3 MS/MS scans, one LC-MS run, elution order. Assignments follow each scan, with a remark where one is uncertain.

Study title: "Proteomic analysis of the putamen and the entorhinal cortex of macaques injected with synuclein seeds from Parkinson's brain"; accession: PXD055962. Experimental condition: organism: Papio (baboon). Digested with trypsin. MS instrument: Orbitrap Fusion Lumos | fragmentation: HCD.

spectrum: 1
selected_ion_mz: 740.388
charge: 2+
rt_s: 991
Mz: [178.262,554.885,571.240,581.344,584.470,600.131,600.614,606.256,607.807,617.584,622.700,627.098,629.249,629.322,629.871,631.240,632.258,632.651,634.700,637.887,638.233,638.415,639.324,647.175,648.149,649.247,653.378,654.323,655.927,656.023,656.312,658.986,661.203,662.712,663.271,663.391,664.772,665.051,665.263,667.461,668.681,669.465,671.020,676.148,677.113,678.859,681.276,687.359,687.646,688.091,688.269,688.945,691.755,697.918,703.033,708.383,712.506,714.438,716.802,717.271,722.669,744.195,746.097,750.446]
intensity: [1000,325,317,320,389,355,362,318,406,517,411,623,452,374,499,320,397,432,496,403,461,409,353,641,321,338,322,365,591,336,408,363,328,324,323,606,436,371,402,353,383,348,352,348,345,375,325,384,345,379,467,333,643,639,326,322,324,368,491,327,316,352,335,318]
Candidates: none found

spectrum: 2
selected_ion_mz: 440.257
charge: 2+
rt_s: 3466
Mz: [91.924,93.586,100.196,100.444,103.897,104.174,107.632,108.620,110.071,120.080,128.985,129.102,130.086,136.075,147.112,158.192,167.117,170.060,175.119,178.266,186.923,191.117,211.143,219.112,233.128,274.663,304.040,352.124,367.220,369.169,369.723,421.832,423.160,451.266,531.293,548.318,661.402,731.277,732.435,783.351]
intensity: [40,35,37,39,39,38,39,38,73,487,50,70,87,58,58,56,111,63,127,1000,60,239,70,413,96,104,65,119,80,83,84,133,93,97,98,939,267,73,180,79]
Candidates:
  FALPYIR: fairly high
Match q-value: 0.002
Peak labels: 175.12 y1; 451.27 y3; 548.32 y4; 274.66 y4^2+; 661.40 y5; 732.44 y6; 219.11 b2; 531.29 y4-17; 191.12 a2; 211.14 int LP; 120.08 F immonium; 136.08 Y immonium

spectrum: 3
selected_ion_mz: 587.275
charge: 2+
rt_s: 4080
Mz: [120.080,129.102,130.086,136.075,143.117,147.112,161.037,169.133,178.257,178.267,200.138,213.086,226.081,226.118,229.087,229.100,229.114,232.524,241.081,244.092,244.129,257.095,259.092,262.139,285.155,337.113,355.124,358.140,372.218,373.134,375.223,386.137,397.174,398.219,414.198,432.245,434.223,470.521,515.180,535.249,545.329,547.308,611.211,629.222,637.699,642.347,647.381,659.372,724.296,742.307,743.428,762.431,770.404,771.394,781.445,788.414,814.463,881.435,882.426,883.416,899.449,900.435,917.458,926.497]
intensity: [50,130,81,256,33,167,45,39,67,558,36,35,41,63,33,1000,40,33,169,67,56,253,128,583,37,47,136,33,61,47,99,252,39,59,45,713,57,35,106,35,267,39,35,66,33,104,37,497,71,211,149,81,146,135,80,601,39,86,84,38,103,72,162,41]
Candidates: no reliable match
Seems to contain ions of: IHFPLATYAPVISAEK (3+, m/z 586.33): 147.11 y1; 398.22 b3; 434.22 y4; 547.31 y5; 743.43 y7; 814.46 y8